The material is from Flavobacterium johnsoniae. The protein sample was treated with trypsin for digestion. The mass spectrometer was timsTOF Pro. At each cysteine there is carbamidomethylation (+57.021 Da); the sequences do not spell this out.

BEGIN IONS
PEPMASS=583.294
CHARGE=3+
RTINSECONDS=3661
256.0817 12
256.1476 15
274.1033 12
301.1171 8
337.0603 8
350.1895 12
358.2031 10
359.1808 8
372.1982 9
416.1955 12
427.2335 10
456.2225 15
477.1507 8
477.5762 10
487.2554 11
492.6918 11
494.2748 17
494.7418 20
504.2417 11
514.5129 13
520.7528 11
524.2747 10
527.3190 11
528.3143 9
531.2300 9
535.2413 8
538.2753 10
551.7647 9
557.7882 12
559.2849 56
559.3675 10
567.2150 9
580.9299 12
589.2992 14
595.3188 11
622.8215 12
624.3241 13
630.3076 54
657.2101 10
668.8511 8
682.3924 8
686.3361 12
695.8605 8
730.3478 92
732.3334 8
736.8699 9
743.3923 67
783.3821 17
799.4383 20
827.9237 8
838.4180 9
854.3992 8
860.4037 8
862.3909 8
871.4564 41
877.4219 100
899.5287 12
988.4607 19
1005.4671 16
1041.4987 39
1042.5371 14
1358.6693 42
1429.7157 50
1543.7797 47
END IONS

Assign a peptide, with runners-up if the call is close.
SEKVDALQFGNPWEK (confident)

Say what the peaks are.
y7+ = 877.42 | y6+ = 730.35 | b7+ = 743.39 | y4+ = 559.28 | b6+ = 630.31 | b8+ = 871.46 | y8-NH3+ = 988.46 | y8+ = 1005.47 | b10++ = 538.28 | b7++ = 372.20 | b13++ = 736.87 | y7-NH3+ = 860.40

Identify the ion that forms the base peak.
What appears at m/z 877.4219 is y7+, namely the last 7 residues (FGNPWEK), charge 1+.